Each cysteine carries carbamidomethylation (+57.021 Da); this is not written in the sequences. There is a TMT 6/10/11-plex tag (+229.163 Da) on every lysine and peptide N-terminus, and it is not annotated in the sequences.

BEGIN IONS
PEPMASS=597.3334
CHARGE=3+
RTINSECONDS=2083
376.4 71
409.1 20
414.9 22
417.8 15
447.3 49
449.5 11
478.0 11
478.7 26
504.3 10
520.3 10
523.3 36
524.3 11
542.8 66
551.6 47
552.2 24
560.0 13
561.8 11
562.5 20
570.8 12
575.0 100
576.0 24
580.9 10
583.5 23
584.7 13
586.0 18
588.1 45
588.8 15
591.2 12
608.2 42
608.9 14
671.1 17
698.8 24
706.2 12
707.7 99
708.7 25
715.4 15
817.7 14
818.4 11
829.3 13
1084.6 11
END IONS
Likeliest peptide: LEQDLQQMQAK, very high
PTMs: only the fixed ones
Formula: C71[13C]8H134N18[15N]2O24S
Theoretical neutral mass: 1788.9810 Da
Intensity explained: 55%
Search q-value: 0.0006
Protein's organism: Homo sapiens
Measured neutral mass: 1788.978 Da
Order not fixed by the main ion series: L1-D4
Peak labels:
| m/z | ion |
|---|---|
| 376.4 | y1 |
| 447.3 | y2 |
| 575.0 | y3 |
| 706.2 | y4 |
| 417.8 | y5++ |
| 715.4 | b4 |
| 414.9 | b5++ |
| 478.7 | b6++ |
| 1084.6 | b7 |
| 542.8 | b7++ |
| 608.2 | b8++ |
| 707.7 | b10++ |
| 698.8 | b10-H2O++ |
| 576.0 | y3 13C |

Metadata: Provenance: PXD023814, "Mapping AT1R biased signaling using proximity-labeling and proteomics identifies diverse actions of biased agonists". Taxon: Homo sapiens. The sample: material: cells (streptavidin-enriched proximity-labeled proteins); genotype: doxycycline-inducible AT1R-APEX overexpression; extract: biotin-streptavidin enrichment; method: TMT multiplexed labeling, Orbitrap. The enzyme used for digestion was trypsin. Fragmentation mode: CID. Fragment m/z values are accurate only to about 0.5.